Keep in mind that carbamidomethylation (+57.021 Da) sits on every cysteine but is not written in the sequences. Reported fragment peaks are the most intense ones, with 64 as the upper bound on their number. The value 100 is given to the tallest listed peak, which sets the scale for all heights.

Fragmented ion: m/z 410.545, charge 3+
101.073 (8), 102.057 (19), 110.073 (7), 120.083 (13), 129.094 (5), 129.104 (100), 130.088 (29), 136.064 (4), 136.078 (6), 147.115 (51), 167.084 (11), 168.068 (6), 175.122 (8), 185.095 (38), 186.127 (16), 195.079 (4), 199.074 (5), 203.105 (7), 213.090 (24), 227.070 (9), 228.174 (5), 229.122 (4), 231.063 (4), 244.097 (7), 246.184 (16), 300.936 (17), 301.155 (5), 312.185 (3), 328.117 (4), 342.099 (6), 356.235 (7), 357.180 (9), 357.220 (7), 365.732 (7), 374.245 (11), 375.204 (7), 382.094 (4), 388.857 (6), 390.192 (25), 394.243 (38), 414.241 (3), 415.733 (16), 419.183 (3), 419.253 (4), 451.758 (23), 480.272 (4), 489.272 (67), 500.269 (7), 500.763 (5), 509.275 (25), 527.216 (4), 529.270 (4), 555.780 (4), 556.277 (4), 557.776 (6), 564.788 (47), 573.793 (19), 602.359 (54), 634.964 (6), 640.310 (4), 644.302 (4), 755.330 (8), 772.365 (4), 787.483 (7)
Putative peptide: TEDN[Ammonia-loss]GKLDQVK, more likely than not, 75%
Fragment assignments: imm. Q 101.07; imm. E 102.06; y1-H2O 129.10; y1-NH3 130.09; y1 147.12; internal GK 186.13; a2 203.11; b2-H2O 213.09; y2-H2O 228.17; internal LD 229.12; internal DQ 244.10; y2 246.18; b3-H2O 328.12; internal EDN[Ammonia-loss] 342.10; y3-H2O 356.24; internal LDQ 357.18; y3-NH3 357.22; y6++ 365.73; y3 374.25; y7++ 394.24; internal GKLD 414.24; y4 489.27; y9++ 500.27; y10-H2O++ 555.78; y10-NH3++ 556.28; y10++ 564.79; y5 602.36; y7 787.48

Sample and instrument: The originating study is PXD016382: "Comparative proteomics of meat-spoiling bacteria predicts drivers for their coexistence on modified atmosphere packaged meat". Sample conditions: material: bacterial cells; medium: meat simulation medium; time: exponential growth phase. The digest was prepared with trypsin. Run on Q Exactive HF-X, fragmented with HCD.